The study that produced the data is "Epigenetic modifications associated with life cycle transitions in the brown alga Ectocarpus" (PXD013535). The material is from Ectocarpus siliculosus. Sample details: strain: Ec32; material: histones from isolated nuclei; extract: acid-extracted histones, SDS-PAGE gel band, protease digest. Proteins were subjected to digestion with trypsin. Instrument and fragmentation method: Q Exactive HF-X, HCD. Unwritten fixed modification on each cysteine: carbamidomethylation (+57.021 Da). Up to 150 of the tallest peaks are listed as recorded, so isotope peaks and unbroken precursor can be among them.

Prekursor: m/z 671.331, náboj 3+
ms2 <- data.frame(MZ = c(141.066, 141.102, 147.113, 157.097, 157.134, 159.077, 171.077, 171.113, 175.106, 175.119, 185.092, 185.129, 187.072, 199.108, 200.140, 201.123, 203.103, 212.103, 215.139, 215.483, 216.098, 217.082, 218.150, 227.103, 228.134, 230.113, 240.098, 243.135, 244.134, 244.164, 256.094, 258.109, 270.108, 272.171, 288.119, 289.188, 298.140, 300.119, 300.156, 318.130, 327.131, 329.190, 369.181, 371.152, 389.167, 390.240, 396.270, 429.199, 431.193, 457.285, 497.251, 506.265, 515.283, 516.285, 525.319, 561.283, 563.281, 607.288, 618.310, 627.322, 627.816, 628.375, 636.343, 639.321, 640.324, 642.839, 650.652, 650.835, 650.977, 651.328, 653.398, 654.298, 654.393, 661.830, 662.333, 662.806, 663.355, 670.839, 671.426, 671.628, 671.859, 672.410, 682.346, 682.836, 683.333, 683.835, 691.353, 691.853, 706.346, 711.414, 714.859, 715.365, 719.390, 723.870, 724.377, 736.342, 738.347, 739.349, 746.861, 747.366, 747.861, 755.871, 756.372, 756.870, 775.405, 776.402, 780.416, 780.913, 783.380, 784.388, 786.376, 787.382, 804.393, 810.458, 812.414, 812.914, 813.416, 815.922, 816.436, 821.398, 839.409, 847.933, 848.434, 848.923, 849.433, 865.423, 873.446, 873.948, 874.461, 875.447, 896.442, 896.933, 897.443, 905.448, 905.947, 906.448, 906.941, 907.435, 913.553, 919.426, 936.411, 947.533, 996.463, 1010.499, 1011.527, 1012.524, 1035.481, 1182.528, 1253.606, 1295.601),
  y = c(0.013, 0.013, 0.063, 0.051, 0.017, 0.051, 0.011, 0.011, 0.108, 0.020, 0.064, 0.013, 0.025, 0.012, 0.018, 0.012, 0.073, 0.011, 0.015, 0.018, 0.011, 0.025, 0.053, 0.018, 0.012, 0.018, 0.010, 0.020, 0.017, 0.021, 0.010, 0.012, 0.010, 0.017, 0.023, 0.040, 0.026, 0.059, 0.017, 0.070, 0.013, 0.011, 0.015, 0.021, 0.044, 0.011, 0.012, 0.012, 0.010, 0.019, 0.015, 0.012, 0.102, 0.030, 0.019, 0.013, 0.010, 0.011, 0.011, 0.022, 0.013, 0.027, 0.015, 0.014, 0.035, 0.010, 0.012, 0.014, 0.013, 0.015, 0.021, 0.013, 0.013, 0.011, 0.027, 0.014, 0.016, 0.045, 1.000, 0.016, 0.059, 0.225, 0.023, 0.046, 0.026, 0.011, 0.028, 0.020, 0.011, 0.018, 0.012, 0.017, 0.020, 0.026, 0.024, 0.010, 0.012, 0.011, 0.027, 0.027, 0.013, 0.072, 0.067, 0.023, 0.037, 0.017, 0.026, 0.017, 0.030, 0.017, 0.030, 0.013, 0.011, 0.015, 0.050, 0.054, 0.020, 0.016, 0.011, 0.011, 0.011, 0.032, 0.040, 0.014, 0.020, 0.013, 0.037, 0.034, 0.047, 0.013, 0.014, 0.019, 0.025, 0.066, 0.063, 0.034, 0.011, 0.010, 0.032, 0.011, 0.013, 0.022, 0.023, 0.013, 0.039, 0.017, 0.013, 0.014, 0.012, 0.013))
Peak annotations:
147.113 y_1+
157.134 internal AL-CO
159.077 internal DA-CO
175.106 a_2+
185.092 b_2-H2O+
185.129 internal AL
187.072 internal DA
199.108 internal PE-CO
200.140 y_2-H2O+
201.123 y_2-NH3+
203.103 b_2+
215.139 internal LE-CO
217.082 internal TD
218.150 y_2+
227.103 internal PE
230.113 internal EQ-CO
240.098 internal EQ-H2O
243.135 internal LE
258.109 internal EQ
270.108 internal TDA-H2O
288.119 internal TDA
289.188 y_3+
298.140 internal PEA
300.119 b_3-H2O+
300.156 internal DAL
318.130 b_3+
369.181 internal PEAA
389.167 b_4+
429.199 internal DALE
506.265 y_9++
515.283 y_5+
516.285 y_5+ iso1
618.310 y_11-H2O++
627.322 y_11++
682.346 y_12-H2O++
682.836 y_12-NH3++
683.333 y_12-NH3++ iso1
683.835 y_12-NH3++ iso2
691.353 y_12++
691.853 y_12++ iso1
723.870 y_13-CH4SO++
724.377 y_13-CH4SO++ iso1
746.861 y_13-H2O++
747.366 y_13-NH3++
747.861 y_13-NH3++ iso1
755.871 y_13++
756.372 y_13++ iso1
756.870 y_13++ iso2
775.405 y_7+
776.402 y_7+ iso1
780.416 y_14-CH4SO++
780.913 y_14-CH4SO++ iso1
812.414 y_14++
812.914 y_14++ iso1
813.416 y_14++ iso2
847.933 y_15++
848.434 y_15++ iso1
873.446 y_16-CH4SO++
873.948 y_16-CH4SO++ iso1
896.442 y_16-H2O++
896.933 y_16-NH3++
905.448 y_16++
905.947 y_16++ iso1
906.448 y_16++ iso2
947.533 y_9-CH4SO+
1011.527 y_9+
1012.524 y_9+ iso1
What it could be:
- TTDALEQNQHVM(+15.99)LPEAAK (confidence 99%)
Elemental formula: C84H138N24O31S; Cleavages seen: 12 of 17; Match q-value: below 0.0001